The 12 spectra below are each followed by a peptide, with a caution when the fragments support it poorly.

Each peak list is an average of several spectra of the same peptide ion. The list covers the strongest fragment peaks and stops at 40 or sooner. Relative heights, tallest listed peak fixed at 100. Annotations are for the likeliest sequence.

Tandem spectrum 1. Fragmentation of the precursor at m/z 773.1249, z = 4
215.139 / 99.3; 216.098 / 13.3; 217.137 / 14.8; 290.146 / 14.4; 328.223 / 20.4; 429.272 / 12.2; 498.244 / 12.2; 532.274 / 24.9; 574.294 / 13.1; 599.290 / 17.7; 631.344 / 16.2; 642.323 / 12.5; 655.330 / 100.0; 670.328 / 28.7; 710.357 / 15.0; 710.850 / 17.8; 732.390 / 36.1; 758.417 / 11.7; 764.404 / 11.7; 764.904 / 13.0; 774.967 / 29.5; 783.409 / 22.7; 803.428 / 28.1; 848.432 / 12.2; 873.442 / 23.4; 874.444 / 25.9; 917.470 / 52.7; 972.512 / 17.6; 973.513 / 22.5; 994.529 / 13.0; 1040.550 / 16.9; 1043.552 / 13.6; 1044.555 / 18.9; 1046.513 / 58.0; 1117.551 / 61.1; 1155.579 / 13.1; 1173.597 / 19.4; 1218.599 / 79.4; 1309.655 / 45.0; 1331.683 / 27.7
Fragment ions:
- y6, 670.328
- y7, 783.409
- y14-17^2 13C, 710.850
- y5, 599.290
- y10, 1040.550
- y14-17^2, 710.357
- y2, 290.146
- y4, 498.244
Best candidate: FTANSMNCLTEALGLSQPGNGSLLATHADR
How sure: about even, 60%
Other possibilities: something else (about even, 40%)

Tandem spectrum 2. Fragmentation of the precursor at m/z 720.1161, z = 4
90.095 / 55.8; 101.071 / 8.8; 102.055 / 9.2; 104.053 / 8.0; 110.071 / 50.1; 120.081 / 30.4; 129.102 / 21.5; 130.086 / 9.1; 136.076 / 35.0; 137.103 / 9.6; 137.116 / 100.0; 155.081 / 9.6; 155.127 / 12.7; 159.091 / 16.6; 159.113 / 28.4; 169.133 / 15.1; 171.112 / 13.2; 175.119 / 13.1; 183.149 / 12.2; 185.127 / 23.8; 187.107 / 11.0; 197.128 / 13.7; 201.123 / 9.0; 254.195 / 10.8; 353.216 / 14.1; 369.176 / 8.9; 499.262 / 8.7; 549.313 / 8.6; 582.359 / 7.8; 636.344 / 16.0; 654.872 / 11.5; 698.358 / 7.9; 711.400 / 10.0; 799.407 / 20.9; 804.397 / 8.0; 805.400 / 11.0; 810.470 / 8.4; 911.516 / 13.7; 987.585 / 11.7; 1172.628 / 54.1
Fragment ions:
- imm H, 110.071
- imm Y, 136.076
- imm F, 120.081
- imm Q, 101.071
- imm M, 104.053
Best candidate: [Carbamyl]-AVAANK[Carbamyl]RSVMTLFSGPTDIYSHQVR[Carbamyl]
How sure: about even, 60%
Other possibilities: something else (about even, 40%)

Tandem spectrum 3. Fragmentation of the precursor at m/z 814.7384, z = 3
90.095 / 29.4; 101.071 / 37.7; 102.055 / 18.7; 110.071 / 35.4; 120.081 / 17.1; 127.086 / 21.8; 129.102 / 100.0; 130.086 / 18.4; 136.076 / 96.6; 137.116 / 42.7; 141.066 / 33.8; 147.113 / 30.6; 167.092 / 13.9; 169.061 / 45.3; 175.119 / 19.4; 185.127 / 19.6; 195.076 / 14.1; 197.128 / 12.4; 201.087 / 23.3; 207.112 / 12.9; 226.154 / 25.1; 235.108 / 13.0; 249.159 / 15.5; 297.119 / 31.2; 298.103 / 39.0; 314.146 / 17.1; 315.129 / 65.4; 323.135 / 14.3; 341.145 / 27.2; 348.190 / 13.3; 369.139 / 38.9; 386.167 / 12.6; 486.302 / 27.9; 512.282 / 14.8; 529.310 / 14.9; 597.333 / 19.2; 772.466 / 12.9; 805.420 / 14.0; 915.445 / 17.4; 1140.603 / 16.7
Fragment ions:
- y1-18, 129.102
- imm Y, 136.076
- b3, 315.129
- b2-17, 169.061
- b3-17, 298.103
- b4-17, 369.139
- imm Q, 101.071
- b3-18, 297.119
- y1, 147.113
- y4, 486.302
- internal DQP, 341.145
- internal PK, 226.154
- internal EA, 201.087
- y5-17, 597.333
- imm E, 102.055
- y1-17, 130.086
- y8, 915.445
- internal QGQ, 314.146
- y10, 1140.603
- y15^2, 805.420
- b4, 386.167
Best candidate: ANEAY[Carbamyl]LQGQLGNPKGEDQPNKK
How sure: highly likely, 90%
Other possibilities: none
Formula: C103H164N32O37; Organism: Escherichia coli

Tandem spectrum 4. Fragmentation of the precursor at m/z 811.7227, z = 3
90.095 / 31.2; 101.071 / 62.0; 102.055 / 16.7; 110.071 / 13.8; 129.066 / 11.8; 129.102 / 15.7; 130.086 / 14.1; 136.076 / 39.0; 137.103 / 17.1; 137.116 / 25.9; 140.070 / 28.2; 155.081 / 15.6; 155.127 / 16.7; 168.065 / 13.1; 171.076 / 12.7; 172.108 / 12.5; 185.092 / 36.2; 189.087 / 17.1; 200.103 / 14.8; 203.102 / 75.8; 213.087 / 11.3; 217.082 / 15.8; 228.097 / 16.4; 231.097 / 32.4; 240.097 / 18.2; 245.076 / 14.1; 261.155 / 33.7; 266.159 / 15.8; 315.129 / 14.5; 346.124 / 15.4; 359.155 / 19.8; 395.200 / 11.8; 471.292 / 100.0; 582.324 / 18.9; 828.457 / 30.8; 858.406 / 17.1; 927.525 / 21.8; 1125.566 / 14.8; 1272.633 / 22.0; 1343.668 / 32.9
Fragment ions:
- a2, 203.102
- imm Q, 101.071
- imm Y, 136.076
- y11, 1343.668
- b2, 231.097
- y1-18, 137.116
- y10, 1272.633
- b3, 359.155
- y7, 858.406
- imm E, 102.055
- y1, 155.127
- y2-18, 266.159
- internal TDE, 346.124
- y9, 1125.566
- internal GEQ, 315.129
- y3-17, 395.200
- b2-18, 213.087
Best candidate: TEQATTTDELAFTR[Label:13C(6)15N(4)]PYGEQEK[Label:13C(6)15N(2)]
How sure: highly likely, 90%
Other possibilities: none
Formula: C91[13C]12H159N21[15N]6O40; Organism: Escherichia coli

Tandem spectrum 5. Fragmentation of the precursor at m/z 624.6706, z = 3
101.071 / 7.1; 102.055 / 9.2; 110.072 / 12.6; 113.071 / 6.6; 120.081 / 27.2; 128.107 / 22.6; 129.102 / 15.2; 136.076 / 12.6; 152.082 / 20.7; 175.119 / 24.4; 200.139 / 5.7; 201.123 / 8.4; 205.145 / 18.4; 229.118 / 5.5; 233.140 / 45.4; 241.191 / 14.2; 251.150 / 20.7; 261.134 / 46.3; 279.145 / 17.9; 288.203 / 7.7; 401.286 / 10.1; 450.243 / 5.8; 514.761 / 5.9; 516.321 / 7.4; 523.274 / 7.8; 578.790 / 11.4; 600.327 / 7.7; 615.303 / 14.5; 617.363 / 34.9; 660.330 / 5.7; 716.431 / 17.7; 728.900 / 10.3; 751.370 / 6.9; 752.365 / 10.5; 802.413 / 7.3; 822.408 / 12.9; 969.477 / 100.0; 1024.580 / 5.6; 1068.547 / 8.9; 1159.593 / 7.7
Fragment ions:
- y5, 617.363
- y1, 175.119
- a1, 128.107
- y6, 716.431
- a2, 241.191
- imm H, 110.072
- b10^2, 578.790
- y3, 401.286
- imm E, 102.055
- y2, 288.203
- b5, 600.327
- y10, 1159.593
- y4, 516.321
- y14^2, 802.413
- imm Q, 101.071
- b9^2, 514.761
- b8^2, 450.243
Best candidate: [Acetyl]-LIGHHIADEQVTDILR
How sure: almost certain, 99%
Other possibilities: none
Formula: C82H134N24O26; Organism: Escherichia coli

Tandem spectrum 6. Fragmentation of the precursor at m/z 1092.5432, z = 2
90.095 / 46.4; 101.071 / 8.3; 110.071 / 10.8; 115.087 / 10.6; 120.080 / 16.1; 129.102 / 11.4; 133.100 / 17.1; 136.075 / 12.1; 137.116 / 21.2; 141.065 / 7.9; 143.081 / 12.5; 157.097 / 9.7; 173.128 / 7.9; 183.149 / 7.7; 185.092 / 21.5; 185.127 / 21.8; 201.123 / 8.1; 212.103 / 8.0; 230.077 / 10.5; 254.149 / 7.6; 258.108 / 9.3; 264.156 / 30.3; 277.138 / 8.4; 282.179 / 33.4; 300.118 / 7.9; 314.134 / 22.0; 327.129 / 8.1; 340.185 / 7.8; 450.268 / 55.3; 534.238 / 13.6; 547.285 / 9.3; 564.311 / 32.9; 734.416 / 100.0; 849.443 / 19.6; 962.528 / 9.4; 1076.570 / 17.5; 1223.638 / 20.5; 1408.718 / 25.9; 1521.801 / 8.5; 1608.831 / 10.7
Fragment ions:
- imm F, 120.080
- b2, 143.081
- a2, 115.087
- b3, 258.108
- imm Q, 101.071
Best candidate: AADNK[Carbamyl]SLGQFNLDGINPAPR[Carbamyl]
How sure: about even, 60%
Other possibilities: something else (about even, 40%)

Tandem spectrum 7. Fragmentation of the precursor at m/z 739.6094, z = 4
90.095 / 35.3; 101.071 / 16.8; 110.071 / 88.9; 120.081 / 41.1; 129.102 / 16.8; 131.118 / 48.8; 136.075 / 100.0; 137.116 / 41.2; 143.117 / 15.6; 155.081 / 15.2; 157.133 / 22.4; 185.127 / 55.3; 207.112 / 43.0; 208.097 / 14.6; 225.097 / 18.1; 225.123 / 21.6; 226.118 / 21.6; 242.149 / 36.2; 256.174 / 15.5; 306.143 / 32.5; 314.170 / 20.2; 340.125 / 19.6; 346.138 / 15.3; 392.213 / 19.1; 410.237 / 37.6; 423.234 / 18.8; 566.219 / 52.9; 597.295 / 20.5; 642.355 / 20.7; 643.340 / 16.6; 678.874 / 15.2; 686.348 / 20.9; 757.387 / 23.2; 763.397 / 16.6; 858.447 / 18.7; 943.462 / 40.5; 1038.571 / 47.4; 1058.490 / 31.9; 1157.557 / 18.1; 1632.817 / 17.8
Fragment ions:
- imm Y, 136.075
- imm H, 110.071
- internal PESHD, 566.219
- imm F, 120.081
- b2, 242.149
- internal AYA, 306.143
- b2-17, 225.123
- b6-18, 642.355
- internal SHD, 340.125
- imm Q, 101.071
- b6-17, 643.340
Best candidate: LQAYALPESHDIPQ[Deamidated]N[Deamidated]K[Deamidated]VDWAFEPQR
How sure: less likely, 15%
Other possibilities: LQAYALPESHDIPQNK[Deamidated]VDWAFEPQ[Deamidated]R[Deamidated] (less likely, 10%); LQAYALPESHDIPQN[Deamidated]K[Deamidated]VDWAFEPQ[Deamidated]R (less likely, 10%); LQAYALPESHDIPQ[Deamidated]NK[Deamidated]VDWAFEPQ[Deamidated]R (less likely, 5%); something else (about even, 60%)
These differ only in where the modification sits.

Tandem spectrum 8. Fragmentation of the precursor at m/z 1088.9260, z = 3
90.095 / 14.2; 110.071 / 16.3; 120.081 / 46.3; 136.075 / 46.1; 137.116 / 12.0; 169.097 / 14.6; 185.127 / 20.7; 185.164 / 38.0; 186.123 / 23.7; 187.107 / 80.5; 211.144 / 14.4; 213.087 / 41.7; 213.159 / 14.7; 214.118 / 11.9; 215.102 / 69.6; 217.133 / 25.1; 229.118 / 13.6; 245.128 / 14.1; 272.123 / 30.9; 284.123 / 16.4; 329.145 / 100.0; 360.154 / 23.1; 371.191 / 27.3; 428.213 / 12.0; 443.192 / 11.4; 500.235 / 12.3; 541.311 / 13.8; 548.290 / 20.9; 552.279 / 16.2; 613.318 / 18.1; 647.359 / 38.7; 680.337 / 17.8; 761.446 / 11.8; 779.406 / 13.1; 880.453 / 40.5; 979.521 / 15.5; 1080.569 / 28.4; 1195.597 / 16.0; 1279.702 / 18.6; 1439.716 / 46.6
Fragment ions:
- y12, 1439.716
- imm F, 120.081
- imm Y, 136.075
- y7, 880.453
- internal PK[Label:13C(6)15N(2)]DQAV, 647.359
- a2, 185.164
- y9, 1080.569
- internal PFD, 360.154
- internal PK[Label:13C(6)15N(2)]DQA, 548.290
- y1, 185.127
- y5, 680.337
- y4, 552.279
- y10, 1195.597
- y8, 979.521
- b2, 213.159
- y6, 779.406
Best candidate: VINGVVELPK[Label:13C(6)15N(2)]DQAVLIEPFDTVTVQGFYR[Label:13C(6)15N(4)]
How sure: highly likely, 90%
Other possibilities: none
Formula: C138[13C]12H236N30[15N]6O44; Organism: Escherichia coli

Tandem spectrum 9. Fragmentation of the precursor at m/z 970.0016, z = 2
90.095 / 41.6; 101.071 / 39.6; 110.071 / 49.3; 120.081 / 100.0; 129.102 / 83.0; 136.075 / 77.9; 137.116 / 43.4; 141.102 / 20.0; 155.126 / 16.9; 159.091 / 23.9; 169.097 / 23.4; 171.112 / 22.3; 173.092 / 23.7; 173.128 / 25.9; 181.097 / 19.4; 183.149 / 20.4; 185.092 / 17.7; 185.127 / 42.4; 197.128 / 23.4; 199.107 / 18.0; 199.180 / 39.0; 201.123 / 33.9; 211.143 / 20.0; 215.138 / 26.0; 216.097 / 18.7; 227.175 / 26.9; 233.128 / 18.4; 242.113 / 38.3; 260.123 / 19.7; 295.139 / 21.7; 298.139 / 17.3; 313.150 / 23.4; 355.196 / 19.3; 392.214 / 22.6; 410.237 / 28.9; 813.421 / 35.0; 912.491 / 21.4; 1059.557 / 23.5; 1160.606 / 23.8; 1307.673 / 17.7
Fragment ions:
- imm F, 120.081
- imm Q, 101.071
- a2, 199.180
- b2, 227.175
Best candidate: LLTPSQFTFVFQ[Deamidated]QPQR[Deamidated]
How sure: less likely, 20%
Other possibilities: LLTPSQFTFVFQQ[Deamidated]PQR[Deamidated] (less likely, 10%); LLTPSQFTFVFQQPQ[Deamidated]R[Deamidated] (less likely, 10%); LLTPSQ[Deamidated]FTFVFQQPQR[Deamidated] (less likely, 5%); something else (about even, 55%)
These differ only in where the modification sits.

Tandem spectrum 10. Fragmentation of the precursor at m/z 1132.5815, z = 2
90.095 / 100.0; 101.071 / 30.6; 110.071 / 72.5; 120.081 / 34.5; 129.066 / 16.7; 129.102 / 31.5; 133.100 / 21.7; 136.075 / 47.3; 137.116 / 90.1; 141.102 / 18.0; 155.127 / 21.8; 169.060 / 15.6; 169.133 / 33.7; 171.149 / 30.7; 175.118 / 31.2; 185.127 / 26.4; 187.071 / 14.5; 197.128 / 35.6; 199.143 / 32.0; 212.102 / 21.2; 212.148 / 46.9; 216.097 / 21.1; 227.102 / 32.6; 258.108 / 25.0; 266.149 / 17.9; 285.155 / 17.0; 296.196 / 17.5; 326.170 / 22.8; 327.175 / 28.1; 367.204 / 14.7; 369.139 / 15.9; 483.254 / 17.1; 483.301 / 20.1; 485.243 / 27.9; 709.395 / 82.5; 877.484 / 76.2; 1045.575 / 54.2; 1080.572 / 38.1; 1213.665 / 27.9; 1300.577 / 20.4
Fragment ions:
- a1, 136.075
- imm F, 120.081
- imm Q, 101.071
Best candidate: F[Oxidation]GQGEAAPVVAPAPAPAPEVQTK[Oxidation]
How sure: about even, 60%
Other possibilities: something else (about even, 40%)

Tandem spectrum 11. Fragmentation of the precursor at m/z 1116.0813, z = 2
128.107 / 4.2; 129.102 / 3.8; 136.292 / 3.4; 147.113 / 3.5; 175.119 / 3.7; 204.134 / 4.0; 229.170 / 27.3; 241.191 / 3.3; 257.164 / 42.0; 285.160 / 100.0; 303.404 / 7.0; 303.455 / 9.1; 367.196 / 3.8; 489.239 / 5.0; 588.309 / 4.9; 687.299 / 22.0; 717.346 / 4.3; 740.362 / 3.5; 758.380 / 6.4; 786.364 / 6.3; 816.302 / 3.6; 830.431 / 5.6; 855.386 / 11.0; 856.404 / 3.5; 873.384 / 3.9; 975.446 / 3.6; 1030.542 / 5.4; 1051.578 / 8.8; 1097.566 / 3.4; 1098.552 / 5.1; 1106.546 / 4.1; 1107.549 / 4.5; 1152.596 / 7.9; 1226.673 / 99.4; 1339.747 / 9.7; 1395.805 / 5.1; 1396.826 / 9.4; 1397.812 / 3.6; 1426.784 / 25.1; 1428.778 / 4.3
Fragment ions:
- y11, 1226.673
- y13, 1426.784
- y12, 1339.747
- y7, 830.431
- y9, 1030.542
- y4, 489.239
- y5, 588.309
- precursor-17^2, 1107.549
- y6, 717.346
- y1, 175.119
Best candidate: IFT[Carbamyl]EDGVSIPVTVIEVEANR
How sure: highly likely, 90%
Other possibilities: none
Formula: C98H159N25O34; Organism: Escherichia coli

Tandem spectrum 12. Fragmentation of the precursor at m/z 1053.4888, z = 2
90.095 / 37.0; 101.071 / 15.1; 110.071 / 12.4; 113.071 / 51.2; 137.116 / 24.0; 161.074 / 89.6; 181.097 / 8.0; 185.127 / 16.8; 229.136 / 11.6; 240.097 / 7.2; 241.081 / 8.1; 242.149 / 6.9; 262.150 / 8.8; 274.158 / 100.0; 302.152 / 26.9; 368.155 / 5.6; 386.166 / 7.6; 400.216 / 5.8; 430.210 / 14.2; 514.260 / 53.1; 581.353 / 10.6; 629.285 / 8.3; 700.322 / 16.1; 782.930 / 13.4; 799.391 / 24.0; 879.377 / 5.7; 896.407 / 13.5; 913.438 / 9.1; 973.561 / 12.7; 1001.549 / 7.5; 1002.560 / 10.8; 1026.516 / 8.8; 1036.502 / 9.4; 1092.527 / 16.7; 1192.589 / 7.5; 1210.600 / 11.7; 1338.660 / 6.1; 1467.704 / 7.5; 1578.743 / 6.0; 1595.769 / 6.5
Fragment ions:
- imm Q, 101.071
Best candidate: MIQEQT[GG]MLNVADNSGAR[GG]
How sure: about even, 60%
Other possibilities: something else (about even, 40%)

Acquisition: Sample: Escherichia coli. Note that fragmentation was by HCD.